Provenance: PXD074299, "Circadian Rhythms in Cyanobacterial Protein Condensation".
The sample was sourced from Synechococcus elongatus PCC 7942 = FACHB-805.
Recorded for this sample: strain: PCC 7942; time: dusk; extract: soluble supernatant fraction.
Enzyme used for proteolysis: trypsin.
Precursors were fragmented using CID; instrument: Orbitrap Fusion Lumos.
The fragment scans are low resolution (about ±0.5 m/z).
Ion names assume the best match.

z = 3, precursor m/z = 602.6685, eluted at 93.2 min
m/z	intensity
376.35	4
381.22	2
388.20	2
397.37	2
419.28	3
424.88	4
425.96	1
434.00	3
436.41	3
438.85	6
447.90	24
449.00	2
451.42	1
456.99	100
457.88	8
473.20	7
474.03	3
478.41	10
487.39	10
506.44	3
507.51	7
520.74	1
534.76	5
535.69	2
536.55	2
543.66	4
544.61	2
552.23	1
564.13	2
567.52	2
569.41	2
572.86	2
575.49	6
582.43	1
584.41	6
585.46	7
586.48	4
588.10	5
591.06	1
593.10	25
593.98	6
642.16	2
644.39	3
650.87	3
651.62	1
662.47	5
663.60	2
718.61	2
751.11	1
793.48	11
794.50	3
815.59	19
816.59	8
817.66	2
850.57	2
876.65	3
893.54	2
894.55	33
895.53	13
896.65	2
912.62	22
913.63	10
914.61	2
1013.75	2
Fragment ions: 419.28: y3 +MLR; 506.44: y4 +S; 815.59: y7 +PLV; 912.62: y8 +P; 456.99: y8++; 507.51: y9++ +T; 575.49: b3 +(tmt)-LTM; 662.47: b4 +S; 793.48: b5 +M; 894.55: b6 +T; 487.39: b7-H2O++; 447.90: y8-H2O++ or b6++; 663.60: b4 13C; 794.50: b5 13C; 895.53: b6 13C; 913.63: y8 13C
First choice: (tmt)-LTMSMTPPLVSMLR
Confidence in the match: 0.99
PTMs: a TMT 6/10/11-plex tag on the N-terminus | Explained intensity: 61% | Measured neutral mass: 1804.984 Da